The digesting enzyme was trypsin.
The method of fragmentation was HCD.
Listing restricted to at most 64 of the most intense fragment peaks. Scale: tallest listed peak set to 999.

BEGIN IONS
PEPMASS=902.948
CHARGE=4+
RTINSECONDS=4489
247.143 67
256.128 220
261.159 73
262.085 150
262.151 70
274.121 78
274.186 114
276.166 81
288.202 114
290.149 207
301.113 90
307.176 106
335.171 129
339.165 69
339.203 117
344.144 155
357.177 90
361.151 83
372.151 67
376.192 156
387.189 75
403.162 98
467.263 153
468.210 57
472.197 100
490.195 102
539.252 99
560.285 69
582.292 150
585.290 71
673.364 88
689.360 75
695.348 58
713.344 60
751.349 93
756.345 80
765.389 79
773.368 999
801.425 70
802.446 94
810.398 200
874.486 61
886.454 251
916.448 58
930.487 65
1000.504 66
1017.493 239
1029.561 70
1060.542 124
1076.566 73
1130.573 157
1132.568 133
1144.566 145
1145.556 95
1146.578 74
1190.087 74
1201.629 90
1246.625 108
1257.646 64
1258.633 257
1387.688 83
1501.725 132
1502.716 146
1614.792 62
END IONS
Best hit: K(carb)YPQLQDLDLFVSC(cam)VEINEGALM(ox)LPHYNSR
Match confidence: long shot, 20%
Not ruled out: (carb)-KYPQLQDLDLFVSC(cam)VEINEGALM(ox)LPHYNSR (long shot, 15%)
Assigned peaks (first sequence):
ion	m/z
y2 +SR	262.151
y3 +N	376.192
y4 +Y	539.252
y6 +PH	773.368
y6(2+)	387.189
y7 +L	886.454
y9 +LM(ox)	1146.578
b2 +K(carb)Y	335.171
b4 +PQ	560.285
b5 +L	673.364
b6 +Q	801.425
b7 +D	916.448
b9 +LD	1144.566
b10 +L	1257.646
b29(3+)	1145.556
y6-17	756.345
b11-17	1387.688
a2	307.176
NEG internal	301.113
PQL internal	339.203
DLD internal	344.144
LQD internal	357.177
NEGA internal	372.151
PQLQ internal	467.263
PQLQD internal	582.292